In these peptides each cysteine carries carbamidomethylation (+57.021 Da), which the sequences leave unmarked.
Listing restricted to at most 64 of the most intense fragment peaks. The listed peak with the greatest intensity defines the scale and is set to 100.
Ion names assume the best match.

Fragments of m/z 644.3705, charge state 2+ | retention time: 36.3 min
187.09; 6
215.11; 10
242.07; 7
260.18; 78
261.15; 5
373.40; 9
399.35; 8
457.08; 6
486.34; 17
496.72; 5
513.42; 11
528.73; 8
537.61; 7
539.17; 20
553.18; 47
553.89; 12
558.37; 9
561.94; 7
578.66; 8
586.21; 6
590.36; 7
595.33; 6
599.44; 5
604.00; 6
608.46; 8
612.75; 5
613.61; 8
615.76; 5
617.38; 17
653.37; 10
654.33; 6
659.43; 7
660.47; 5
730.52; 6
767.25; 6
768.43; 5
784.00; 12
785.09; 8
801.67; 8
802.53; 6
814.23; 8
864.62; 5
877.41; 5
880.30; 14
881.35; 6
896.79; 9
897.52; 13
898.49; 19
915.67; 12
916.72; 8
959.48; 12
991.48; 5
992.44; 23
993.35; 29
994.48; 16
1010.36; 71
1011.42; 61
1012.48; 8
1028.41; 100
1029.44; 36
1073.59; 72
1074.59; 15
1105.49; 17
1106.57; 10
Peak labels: 1028.41 (b9), 260.18 (y2), 1073.59 (y9), 1029.44 (b9 13C), 898.49 (b8-NH3), 486.34 (y4), 617.38 (y5), 1074.59 (y9 13C), 897.52 (b8-H2O), 959.48 (y8), 653.37 (b6-H2O), 215.11 (b2), 373.40 (y3), 558.37 (b5), 242.07 (y2-H2O), 187.09 (a2), 730.52 (y6), 599.44 (y5-H2O)
Best hit: TLNNDIMLIKL [confident]
Mods: none
Chemical formula: C57H102N14O17S
Explained intensity: 44%
Cleavages seen: 7 of 10
Precursor neutral mass: 1286.726 Da
Termini: one end was not made by the enzyme
Order taken from the database: T1-L2, N4-D5, K10-L11

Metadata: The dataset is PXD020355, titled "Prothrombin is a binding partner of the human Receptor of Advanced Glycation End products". The origin of the sample is Homo sapiens. The sample: material: plasma; extract: pull-down eluate, SDS-PAGE gel band, trypsin and chymotrypsin in-gel digest; fraction: gel spot 35. Digestion was done with chymotrypsin. Fragmentation was carried out by CID, with LTQ Orbitrap as the instrument. Low-resolution MS/MS; allow 0.5 m/z on fragment masses.